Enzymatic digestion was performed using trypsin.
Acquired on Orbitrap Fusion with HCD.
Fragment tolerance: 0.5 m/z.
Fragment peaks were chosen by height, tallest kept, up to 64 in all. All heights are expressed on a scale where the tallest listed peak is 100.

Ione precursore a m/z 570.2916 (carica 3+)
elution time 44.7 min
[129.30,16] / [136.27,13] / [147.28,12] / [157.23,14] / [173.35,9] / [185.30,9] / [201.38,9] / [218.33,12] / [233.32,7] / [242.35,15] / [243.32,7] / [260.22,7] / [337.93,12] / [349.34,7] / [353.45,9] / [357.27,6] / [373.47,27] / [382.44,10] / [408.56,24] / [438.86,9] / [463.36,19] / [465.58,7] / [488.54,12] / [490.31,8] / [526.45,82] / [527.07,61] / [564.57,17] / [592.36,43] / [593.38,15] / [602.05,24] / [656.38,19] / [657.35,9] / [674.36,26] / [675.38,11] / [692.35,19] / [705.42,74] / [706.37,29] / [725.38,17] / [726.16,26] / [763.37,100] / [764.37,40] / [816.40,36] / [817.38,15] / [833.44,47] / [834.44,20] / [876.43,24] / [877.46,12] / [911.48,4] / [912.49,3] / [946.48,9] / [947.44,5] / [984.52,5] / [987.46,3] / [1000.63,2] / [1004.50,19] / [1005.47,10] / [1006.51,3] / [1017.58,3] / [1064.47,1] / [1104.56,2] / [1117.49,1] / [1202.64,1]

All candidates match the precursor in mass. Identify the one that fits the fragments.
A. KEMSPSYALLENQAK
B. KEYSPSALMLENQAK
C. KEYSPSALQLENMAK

Option C. The b and y ion matches total 6 for A, 14 for B and 20 for C.

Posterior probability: 99%
Peak identities:
147.28	y1
349.34	y3
353.45	y6^2
382.44	b7^2
438.86	b8^2
463.36	y4
490.31	b4-H2O
564.57	p-H2O^3
592.36	y5
593.38	y5 iso1
674.36	b6-H2O
675.38	b6-H2O iso1
692.35	b6
705.42	y6
706.37	y6 iso1
763.37	b7
764.37	b7 iso1
816.40	y7-NH3
817.38	y7-NH3 iso1
833.44	y7
834.44	y7 iso1
876.43	b8
877.46	b8 iso1
946.48	y8
947.44	y8 iso1
987.46	b9-NH3
1004.50	b9
1005.47	b9 iso1
1017.58	y9
1104.56	y10